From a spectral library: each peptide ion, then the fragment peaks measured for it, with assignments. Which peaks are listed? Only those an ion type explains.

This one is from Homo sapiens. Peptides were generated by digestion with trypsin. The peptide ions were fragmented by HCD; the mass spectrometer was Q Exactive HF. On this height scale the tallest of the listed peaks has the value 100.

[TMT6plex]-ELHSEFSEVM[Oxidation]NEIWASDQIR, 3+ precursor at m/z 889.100
110.072 49 Imm-H
120.081 40 Imm-F
159.092 20 Imm-W
175.119 54 y1
217.082 22 SE internal
230.170 70 cleaved tag
244.093 19 NE internal
305.182 37 b3++
339.692 31 b4-H2O++
348.697 36 b4++
359.213 40 b1
404.214 52 b5-H2O++
413.219 77 b5++
416.262 64 y3
472.297 58 b2
486.753 48 b6++
521.264 58 b7-H2O++
530.269 28 b7++
585.785 49 b8-H2O++
594.790 49 b8++
609.356 59 b3
618.320 29 y5
689.358 61 y6
696.388 28 b4
825.430 54 b5
875.437 100 y7
972.498 29 b6
988.521 50 y8
1188.573 24 b8
1231.608 21 y10
Conf.: 0.99

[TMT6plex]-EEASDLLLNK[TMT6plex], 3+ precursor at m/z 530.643
230.170 38 cleaved tag
359.212 20 b1
376.275 41 y1
473.293 7 y2-NH3
488.255 13 b2
490.318 39 y2
559.292 7 b3
603.403 21 y3
628.315 3 b4-H2O
646.324 5 b4
743.340 4 b5-H2O
761.351 100 b5
874.435 21 b6
Conf.: 0.99

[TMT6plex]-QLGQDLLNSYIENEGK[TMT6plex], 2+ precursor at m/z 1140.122
136.076 9 Imm-Y
230.170 100 cleaved tag
330.234 24 a1
358.228 56 b1
376.276 20 y1
433.297 26 y2
443.318 8 a2
471.313 18 b2
528.334 13 b3
562.340 9 y3
656.392 9 b4
676.383 18 y4
754.393 6 b5-NH3
771.419 61 b5
805.425 18 y5
884.503 17 b6
918.509 8 y6
997.590 7 b7
1111.632 5 b8
Conf.: 0.99

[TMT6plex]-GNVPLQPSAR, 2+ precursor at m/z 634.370
158.092 16 y1-NH3
175.119 42 y1
183.149 13 PL-CO internal
211.144 14 PL internal
230.170 100 cleaved tag
287.192 16 b1
339.203 28 PLQ internal
373.240 20 a2
401.235 74 b2
413.214 36 y4-NH3
430.241 30 y4
472.308 64 a3
500.303 97 b3
682.445 15 a5
710.439 32 b5
768.436 57 y7
810.504 10 a6
838.498 26 b6
867.504 10 y8
Conf.: 0.99